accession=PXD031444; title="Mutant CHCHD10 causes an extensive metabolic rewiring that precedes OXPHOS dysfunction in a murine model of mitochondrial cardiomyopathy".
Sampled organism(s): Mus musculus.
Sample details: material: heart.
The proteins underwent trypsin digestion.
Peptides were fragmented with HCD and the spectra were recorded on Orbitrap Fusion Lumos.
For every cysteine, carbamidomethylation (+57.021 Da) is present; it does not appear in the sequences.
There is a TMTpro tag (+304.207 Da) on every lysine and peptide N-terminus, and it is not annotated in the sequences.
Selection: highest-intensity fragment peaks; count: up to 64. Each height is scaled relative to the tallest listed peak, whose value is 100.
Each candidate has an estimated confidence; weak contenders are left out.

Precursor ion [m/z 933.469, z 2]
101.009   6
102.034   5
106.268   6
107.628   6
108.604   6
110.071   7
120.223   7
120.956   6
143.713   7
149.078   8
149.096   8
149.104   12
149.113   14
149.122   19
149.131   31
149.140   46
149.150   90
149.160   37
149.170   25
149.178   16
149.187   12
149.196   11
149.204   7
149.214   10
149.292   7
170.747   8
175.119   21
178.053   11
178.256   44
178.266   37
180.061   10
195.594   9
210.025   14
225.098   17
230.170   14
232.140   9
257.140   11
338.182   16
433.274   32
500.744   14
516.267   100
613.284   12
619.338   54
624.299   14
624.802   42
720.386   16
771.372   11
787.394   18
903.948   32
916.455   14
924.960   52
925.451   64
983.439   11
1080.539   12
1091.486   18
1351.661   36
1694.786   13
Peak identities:
175.12  y1 +R
232.14  y2 +G
516.27  y4 +HF
787.39  y6 +RD
624.30  y10^2
433.27  b1 +Q
619.34  b3 +AD
720.39  b4 +T
613.28  y5-H2O
924.96  parent-NH3^2
110.07  imm. H
First choice: QADTFPDRDHFGR (confident, 99%)
Modified residues: only the fixed ones
Calculated monoisotopic mass: 1864.9141 Da
Share of listed intensity explained: 28%
Organism: Mus musculus
Precursor neutral mass: 1864.923 Da
Order taken from the database: A2-D3, F5-D7, R8-D9, H10-F11